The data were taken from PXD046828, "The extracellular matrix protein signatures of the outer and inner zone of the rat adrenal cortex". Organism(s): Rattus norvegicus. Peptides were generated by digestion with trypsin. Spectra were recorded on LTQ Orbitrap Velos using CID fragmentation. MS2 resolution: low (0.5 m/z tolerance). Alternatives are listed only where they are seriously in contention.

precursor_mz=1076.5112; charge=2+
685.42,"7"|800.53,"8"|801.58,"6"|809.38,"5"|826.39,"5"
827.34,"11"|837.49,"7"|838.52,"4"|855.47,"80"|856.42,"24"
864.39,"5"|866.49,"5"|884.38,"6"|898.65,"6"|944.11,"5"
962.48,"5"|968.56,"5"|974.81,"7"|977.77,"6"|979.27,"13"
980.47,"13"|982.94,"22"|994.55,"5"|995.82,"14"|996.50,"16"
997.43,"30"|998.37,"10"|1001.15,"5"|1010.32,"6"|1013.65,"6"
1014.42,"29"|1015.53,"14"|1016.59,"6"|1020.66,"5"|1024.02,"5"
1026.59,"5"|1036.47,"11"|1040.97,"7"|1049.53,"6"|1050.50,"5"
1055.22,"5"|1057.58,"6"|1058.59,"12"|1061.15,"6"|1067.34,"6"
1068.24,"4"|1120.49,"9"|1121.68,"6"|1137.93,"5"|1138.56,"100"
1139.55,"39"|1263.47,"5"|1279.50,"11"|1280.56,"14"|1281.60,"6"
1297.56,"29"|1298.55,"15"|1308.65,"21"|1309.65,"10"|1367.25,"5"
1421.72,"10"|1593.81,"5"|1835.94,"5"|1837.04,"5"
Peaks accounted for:
685.42  y7
826.39  b9-H2O
827.34  b9-NH3
855.47  y9
856.42  y9 isotope
884.38  b10-NH3
968.56  y10
996.50  b11-H2O
997.43  b11-NH3
998.37  b11-NH3 isotope
1014.42  b11
1015.53  b11 isotope
1120.49  y12-H2O
1121.68  y12-H2O isotope
1138.56  y12
1139.55  y12 isotope
1279.50  b14-H2O
1280.56  b14-NH3
1281.60  b14-NH3 isotope
1297.56  b14
1298.55  b14 isotope
1308.65  y14
1309.65  y14 isotope
1421.72  y15
1593.81  y17
1835.94  b20
1837.04  b20 isotope
Proposed peptide: GNSGENGDIGLP[Oxidation]GLP[Oxidation]GPP[Oxidation]GTP[Oxidation]GK (confidence 35%)
Observed mass: 2151.008 Da